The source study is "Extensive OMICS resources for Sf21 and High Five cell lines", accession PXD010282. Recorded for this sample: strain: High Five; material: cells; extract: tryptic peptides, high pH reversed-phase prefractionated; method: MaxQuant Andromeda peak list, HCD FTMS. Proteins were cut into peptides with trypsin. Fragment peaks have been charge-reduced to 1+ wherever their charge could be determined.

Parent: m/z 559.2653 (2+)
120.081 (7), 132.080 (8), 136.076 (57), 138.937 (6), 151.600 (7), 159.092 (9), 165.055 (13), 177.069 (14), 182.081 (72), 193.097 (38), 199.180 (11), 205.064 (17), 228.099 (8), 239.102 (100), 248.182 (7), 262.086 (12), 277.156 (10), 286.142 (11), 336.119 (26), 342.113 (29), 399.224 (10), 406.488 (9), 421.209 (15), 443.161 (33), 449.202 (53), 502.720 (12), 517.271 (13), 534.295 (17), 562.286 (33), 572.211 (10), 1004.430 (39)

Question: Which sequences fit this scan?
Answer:
  LGDYLITCGY - confident

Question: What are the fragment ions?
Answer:
| m/z | ion |
|---|---|
| 182.081 | y1 |
| 239.102 | y2 |
| 342.113 | y3 |
| 443.161 | y4 |
| 1004.430 | y9 |
| 286.142 | b3 |
| 449.202 | b4 |
| 562.286 | b5 |
| 421.209 | a4 |
| 534.295 | a5 |
| 177.069 | int. TC-CO |
| 205.064 | int. TC |
| 262.086 | int. TCG |
| 277.156 | int. YL |
| 336.119 | int. GDY |
| 136.076 | Y immonium |

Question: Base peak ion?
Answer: Assignment for m/z 239.102: y2, i.e. the last 2 residues (GY), charge 1+.

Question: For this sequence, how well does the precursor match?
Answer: Calculated m/z: 559.2654; error: -0.1 ppm.

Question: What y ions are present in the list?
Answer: y1, y2, y3, y4 and y9.

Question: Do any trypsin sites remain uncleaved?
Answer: The peptide contains none.